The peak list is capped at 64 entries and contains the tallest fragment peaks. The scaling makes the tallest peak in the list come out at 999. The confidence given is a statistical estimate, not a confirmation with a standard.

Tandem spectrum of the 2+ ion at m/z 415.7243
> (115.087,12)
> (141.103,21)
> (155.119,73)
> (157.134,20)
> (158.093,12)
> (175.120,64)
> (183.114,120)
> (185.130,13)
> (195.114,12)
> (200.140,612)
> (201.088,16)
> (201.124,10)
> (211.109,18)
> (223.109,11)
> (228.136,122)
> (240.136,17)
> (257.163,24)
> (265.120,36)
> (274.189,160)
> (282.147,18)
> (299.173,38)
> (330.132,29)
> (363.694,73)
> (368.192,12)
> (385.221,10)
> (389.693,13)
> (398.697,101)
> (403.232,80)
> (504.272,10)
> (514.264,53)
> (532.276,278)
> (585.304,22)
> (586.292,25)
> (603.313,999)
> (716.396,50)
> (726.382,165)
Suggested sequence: NLAEEVR (very high)
Mods: none | Precursor error: +5.6 ppm | Matched intensity: 80% | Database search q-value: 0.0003 | From protein: Phosphoenolpyruvate synthase (C3Y92_12885, A0A4P6HLI7) | Neutral mass: 829.434 Da
Peak labels:
int. LA-CO	157.134
y1-NH3+	158.093
y1+	175.120
int. LA	185.130
a2+	200.140
int. AE	201.088
b2-NH3+	211.109
b2+	228.136
y2-NH3+	257.163
y2+	274.189
b3-NH3+	282.147
b3+	299.173
int. AEE	330.132
y3-H2O+	385.221
y3+	403.232
y4-H2O+	514.264
y4+	532.276
y5-H2O+	585.304
y5-NH3+	586.292
y5+	603.313
y6+	716.396

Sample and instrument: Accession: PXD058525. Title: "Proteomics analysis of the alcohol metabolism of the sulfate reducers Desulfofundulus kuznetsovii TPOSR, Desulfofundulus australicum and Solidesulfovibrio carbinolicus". Sample details: material: cells; genotype: wild type; treatment: electron donor: ethanol; dose: 20 mM; medium: sulfate basal medium with cobalt and vitamin B12; time: mid-exponential phase. The proteins had been digested by trypsin. The mass spectrometer used was Orbitrap Exploris 480, with HCD as the fragmentation method.